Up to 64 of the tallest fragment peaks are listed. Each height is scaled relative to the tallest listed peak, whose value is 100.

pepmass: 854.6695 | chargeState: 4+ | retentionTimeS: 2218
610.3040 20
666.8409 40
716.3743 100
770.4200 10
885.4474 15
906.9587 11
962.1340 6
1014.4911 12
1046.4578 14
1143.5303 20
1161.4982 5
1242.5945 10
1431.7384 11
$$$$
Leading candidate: (tmt)-GRPTPTY(ph)HLVPNTSQSQVEEDVSSPPQR
Reliability: 0.70
Lower-ranked matches: (tmt)-GRPT(ph)PTYHLVPNTSQSQVEEDVSSPPQR, probability 0.15
Protein match: Y+L amino acid transporter 2 (SLC7A6, Q92536)
Marked peaks for the first candidate:
m/z 716.3743: b10++
m/z 666.8409: b9++
m/z 610.3040: b8++
m/z 1143.5303: y10
m/z 885.4474: y8
m/z 1014.4911: y9
m/z 906.9587: b14-H2O++
m/z 1431.7384: b10
m/z 1242.5945: y11
m/z 770.4200: y7

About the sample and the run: Derived from Homo sapiens. The study compares four ROS1 tyrosine kinase inhibitors in a ROS1-fusion-positive lung cancer cell line to explain why lorlatinib is more potent in cells. Cells were treated for 3 h with 100 nM of each inhibitor or DMSO, and phosphotyrosine peptides from all conditions were multiplexed with TMT 11-plex labels for quantitative phosphoproteomics and differential network analysis. Experimental condition: strain: CUTO28; material: cells; health: ROS1-fusion-positive lung cancer; extract: phosphotyrosine peptides (immunoaffinity and IMAC enrichment); multiplexed conditions: four ROS1 inhibitors (including lorlatinib) and vehicle (DMSO), plus DMSO calibrator channel. The proteins were cleaved with trypsin. Instrument = Q Exactive.